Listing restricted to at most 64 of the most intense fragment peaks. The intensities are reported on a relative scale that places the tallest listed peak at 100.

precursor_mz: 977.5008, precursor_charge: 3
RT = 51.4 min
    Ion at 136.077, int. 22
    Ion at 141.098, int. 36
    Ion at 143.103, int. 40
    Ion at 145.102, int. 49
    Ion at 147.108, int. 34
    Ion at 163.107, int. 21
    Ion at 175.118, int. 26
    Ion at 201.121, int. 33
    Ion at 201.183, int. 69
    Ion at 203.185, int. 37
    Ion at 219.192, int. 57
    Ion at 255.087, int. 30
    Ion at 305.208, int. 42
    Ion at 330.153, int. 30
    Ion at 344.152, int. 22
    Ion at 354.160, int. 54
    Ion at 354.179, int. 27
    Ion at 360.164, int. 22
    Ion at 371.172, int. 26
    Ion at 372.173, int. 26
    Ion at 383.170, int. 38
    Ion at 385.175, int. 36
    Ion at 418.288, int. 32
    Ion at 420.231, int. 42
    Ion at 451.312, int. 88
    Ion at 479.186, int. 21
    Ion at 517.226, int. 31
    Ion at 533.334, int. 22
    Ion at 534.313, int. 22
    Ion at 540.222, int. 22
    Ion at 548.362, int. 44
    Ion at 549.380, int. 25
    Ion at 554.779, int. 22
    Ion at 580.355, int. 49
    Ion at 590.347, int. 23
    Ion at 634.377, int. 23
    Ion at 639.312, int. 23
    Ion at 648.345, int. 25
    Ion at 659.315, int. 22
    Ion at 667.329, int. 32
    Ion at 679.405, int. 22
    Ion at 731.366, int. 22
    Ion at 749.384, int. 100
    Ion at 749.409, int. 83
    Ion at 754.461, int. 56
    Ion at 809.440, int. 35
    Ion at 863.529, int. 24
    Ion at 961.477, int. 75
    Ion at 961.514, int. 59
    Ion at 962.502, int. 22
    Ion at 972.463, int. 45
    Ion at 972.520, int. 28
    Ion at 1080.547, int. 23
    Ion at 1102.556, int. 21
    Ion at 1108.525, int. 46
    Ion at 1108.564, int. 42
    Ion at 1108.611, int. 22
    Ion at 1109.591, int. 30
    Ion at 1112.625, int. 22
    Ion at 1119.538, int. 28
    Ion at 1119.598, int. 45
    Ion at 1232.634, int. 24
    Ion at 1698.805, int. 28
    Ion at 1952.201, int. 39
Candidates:
1. [iTRAQ8plex]-DITDPDFLESNFLFYDENK[iTRAQ8plex], 90%
Modified residues: an iTRAQ 8-plex tag on the N-terminus and an iTRAQ 8-plex tag on K19
Molecular formula: C120[13C]14H196N28[15N]2O43
Precursor mass error: +11.0 ppm
Bonds covered: 9 of 18
Order taken from the database: D1-I2, P5-D6, L8-F12, L13-F14, D16-N18
Peak labels: 136.077 is immonium Y, 451.312 is y1, 533.334 is b2, 634.377 is b3, 749.409 is b4, 809.440 is y4, 961.477 is b6, 972.520 is y5, 1102.556 is y6-NH3, 1108.564 is b7, 1232.634 is y7, 1698.805 is b12

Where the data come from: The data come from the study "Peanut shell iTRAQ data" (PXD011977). Sample from Arachis hypogaea. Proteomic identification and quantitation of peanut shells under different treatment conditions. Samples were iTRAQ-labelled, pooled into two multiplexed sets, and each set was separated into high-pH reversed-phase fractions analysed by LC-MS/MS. The sample: run type: fraction series; material: shell; extract: high-pH reversed-phase peptide fraction; itraq channels: mixed treatment conditions. Proteins were subjected to digestion with trypsin. MS used: TripleTOF 5600.